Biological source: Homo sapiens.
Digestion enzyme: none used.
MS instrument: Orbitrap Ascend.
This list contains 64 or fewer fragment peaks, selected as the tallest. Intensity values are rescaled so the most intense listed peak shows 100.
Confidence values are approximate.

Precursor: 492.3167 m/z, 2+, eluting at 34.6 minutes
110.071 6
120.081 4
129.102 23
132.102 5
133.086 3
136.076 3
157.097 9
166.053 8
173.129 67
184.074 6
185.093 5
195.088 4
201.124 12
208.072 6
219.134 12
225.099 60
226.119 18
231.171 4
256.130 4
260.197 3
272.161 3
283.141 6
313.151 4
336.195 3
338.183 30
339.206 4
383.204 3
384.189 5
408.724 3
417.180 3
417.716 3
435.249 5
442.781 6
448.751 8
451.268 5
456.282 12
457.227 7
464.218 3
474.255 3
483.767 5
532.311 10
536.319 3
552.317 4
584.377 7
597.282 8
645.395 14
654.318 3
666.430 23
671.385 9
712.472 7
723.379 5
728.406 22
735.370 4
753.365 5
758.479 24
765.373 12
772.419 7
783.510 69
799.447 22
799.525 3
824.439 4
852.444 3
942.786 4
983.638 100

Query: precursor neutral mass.
Computed: 982.619 Da. Method: (m/z − 1.00728) × 2.

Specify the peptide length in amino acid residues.
Residues: 9.

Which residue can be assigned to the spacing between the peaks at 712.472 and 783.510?
A residue mass of 71.037, that of alanine (A), matches the observed gap of 71.038.

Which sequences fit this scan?
- SIAKKPQLV: 99%

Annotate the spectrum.
m/z 173.13: a2
m/z 201.12: b2
m/z 231.17: y2
m/z 272.16: b3
m/z 339.21: internal PQL
m/z 456.28: y4
m/z 584.38: y5
m/z 712.47: y6
m/z 783.51: y7
Likely co-fragmented peptide: SHIITGNKI [z=2] - y1 132.10, b2 225.10, y2 260.20, b3 338.18, b4 451.27, y5 532.31, b5 552.32, y6 645.40, b7 723.38, y7 758.48